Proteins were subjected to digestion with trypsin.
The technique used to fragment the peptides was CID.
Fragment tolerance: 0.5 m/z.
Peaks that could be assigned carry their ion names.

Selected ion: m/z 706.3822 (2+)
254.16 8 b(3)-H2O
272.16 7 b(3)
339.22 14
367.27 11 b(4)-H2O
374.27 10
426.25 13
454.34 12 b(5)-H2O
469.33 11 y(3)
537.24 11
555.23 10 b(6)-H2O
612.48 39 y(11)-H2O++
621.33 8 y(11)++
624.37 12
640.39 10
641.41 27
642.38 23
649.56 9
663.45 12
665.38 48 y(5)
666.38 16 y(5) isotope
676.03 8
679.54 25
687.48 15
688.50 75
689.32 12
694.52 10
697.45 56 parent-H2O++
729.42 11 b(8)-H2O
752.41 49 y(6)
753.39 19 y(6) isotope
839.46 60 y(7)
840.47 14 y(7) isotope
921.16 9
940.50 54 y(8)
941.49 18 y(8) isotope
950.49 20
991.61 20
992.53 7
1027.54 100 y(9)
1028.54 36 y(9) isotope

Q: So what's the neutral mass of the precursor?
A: 1410.750 Da, found by subtracting 1.00728 from the m/z and multiplying the difference by 2.

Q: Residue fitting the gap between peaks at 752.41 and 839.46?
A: That is a gap of 87.05, so it matches serine (S) (residue mass 87.03).

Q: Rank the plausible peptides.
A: LGTISTSSPVFFR - firm

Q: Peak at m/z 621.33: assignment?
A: Ion y(11)++ is the peak at m/z 621.33: the last 11 residues (TISTSSPVFFR), charge 2+.

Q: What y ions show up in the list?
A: y3, y5, y6, y7, y8, y9 and y11.